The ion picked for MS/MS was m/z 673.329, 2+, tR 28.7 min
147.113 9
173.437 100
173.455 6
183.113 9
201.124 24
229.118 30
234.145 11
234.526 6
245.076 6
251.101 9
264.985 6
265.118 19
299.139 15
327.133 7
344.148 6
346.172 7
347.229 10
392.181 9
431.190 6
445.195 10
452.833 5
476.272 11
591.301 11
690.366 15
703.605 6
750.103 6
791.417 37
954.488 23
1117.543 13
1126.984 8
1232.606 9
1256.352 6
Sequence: LDYYTVDELSK
Reliability: 0.99
Modifications: none; Elemental formula: C61H92N12O22; Theoretical neutral mass: 1344.6449 Da; Cleavages seen: 9 of 10; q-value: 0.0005; Protein: Holliday junction branch migration complex subunit RuvB (ruvB, Q183N8); Taxon: Clostridioides difficile; Observed mass: 1344.643 Da; Order not shown by the fragments: L1-D2
Assigned peaks:
147.113 9 y1
173.437 100 ?
173.455 6 ?
183.113 9 ?
201.124 24 a2
229.118 30 b2
234.145 11 y2
234.526 6 ?
245.076 6 int. DE
251.101 9 ?
264.985 6 ?
265.118 19 int. YT
299.139 15 int. YY-28
327.133 7 int. YY
344.148 6 int. VDE
346.172 7 ?
347.229 10 y3
392.181 9 b3
431.190 6 ?
445.195 10 int. TVDE
452.833 5 ?
476.272 11 y4
591.301 11 y5
690.366 15 y6
703.605 6 ?
750.103 6 ?
791.417 37 y7
954.488 23 y8
1117.543 13 y9
1126.984 8 ?
1232.606 9 ?
1256.352 6 ?

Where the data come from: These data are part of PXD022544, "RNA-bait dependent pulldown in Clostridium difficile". The sample originates from Clostridioides difficile 630. Conditions of this sample: strain: 630; material: cell lysate; extract: RNA-bait pull-down eluate (streptavidin beads). The sample was digested using trypsin. The instrument in this experiment was Orbitrap Fusion; ions were fragmented by HCD.